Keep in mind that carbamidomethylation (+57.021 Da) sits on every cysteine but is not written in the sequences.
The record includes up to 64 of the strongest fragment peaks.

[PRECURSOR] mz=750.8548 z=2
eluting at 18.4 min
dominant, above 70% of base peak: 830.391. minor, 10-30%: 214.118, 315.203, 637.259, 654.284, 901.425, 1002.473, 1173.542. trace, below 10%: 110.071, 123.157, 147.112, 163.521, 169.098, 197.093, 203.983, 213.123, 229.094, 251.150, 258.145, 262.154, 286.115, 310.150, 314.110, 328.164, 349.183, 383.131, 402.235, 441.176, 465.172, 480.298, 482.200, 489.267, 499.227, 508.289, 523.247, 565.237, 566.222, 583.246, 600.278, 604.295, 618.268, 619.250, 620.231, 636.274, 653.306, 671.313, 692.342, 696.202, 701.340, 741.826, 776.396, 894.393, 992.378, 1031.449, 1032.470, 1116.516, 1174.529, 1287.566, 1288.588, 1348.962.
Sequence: VNNGNTAPEDSSPAK (almost certain, 99%)
Modified residues: none
Calculated mass: 1499.6852 Da
Precursor error: +6.5 ppm
Bond coverage: 11 of 14
Protein match: Poly [ADP-ribose] polymerase 2 (PARP2, Q9UGN5)
Protein positions: 23-37
Organism: Homo sapiens
Order not fixed by the main ion series: V1-N2, P8-E9, P13-A14
Interpreted peaks: y1 at 147.112 | int(AP) at 169.098 | b2-NH3 at 197.093 | b2 at 214.118 | int(NN) at 229.094 | int(NNG) at 286.115 | b3-H2O at 310.150 | y3 at 315.203 | b3 at 328.164 | y4 at 402.235 | b5-NH3 at 482.200 | y5 at 489.267 | b5 at 499.227 | b6-NH3 at 583.246 | b6 at 600.278 | y6 at 604.295 | b7-H2O at 653.306 | b7-NH3 at 654.284 | b7 at 671.313 | y8 at 830.391 | y9 at 901.425 | y10 at 1002.473 | y11 at 1116.516 | y12 at 1173.542

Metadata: The sample derives from Homo sapiens. Proteolytic enzyme: trypsin. Fragmentation mode: HCD.